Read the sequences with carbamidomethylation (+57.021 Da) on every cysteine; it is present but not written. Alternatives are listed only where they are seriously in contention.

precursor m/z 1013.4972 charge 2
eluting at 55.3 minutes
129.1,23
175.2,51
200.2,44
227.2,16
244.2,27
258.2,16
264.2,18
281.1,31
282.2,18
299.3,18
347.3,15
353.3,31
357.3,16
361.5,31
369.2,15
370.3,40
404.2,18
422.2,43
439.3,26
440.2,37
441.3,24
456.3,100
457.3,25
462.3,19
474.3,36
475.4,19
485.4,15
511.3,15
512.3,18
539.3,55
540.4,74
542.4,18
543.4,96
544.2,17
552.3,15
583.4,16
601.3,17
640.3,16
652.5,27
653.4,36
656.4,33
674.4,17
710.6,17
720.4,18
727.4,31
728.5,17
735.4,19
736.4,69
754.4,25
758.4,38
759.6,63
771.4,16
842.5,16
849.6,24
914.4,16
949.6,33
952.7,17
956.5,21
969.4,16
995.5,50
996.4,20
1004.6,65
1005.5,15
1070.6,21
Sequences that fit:
1) (ac)-QQASLEEQNNDALSPAIR: 80%
Ion assignments: 175.2 -> y1 | 456.3 -> y4 | 543.4 -> y5 | 656.4 -> y6 | 727.4 -> y7 | 842.5 -> y8 | 299.3 -> b2 | 370.3 -> b3 | 281.1 -> b2-H2O | 440.2 -> b4-NH3 | 552.3 -> b5-H2O | 542.4 -> a5 | 439.3 -> b4-H2O or y4-NH3 | 956.5 -> b8 or y9 | 1070.6 -> y10 or b9 | 1004.6 -> precursor-H2O^2+ | 544.2 -> y5 M+1 | 728.5 -> y7 M+1

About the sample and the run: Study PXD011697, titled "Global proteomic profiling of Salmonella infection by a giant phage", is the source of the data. Organism of origin: Salmonella phage SPN3US. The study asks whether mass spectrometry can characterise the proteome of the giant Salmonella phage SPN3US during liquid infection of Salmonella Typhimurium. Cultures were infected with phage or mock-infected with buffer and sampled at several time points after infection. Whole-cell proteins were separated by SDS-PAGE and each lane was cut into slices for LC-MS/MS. Sample conditions: material: cells; medium: M9CA medium with glucose. Proteolysis was carried out with trypsin. Acquisition was done on Orbitrap Fusion Lumos. Expect fragment mass errors of up to 0.5 m/z.